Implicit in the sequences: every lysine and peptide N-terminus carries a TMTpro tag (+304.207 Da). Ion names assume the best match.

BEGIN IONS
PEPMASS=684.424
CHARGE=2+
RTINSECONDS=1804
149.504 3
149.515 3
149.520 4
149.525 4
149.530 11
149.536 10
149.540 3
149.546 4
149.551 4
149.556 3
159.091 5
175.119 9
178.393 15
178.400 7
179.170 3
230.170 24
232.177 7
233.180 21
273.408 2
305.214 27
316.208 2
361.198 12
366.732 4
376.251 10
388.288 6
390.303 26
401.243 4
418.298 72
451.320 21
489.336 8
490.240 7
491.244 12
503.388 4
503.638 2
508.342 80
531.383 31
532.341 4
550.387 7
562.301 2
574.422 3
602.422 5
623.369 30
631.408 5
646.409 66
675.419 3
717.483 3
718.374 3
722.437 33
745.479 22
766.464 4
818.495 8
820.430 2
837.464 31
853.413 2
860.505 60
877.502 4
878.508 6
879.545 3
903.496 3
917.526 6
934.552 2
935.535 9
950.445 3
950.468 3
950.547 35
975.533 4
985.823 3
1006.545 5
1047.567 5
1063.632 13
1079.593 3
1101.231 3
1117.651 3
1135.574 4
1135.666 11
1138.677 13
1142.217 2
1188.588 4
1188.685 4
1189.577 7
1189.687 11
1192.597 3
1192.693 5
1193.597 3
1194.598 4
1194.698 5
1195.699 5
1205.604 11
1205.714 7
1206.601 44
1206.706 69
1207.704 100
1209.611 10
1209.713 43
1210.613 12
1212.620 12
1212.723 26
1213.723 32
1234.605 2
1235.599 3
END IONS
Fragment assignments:
451.320 → y1
508.342 → y2
623.369 → y3
722.437 → y4
837.464 → y5
950.547 → y6
418.298 → b1
531.383 → b2
646.409 → b3
745.479 → b4
860.505 → b5
917.526 → b6
820.430 → y5-NH3
390.303 → a1
503.388 → a2
717.483 → a4
675.419 → precursor-H2O++
305.214 → intact tag
Candidate: LIDVDGK, probability 0.99
Share of listed intensity explained: 42%
Measured neutral mass: 1366.833 Da
Order not shown by the fragments: none

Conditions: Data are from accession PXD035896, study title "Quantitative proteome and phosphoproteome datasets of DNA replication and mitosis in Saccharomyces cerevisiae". In terms of species, the sample is from Saccharomyces cerevisiae. Sample details: strain: W303; material: cells; genotype: wild type; medium: YEPD (yeast extract, peptone, glucose); method: TMT isobaric labelling. Peptides were produced with trypsin as the protease. Frag. method: HCD.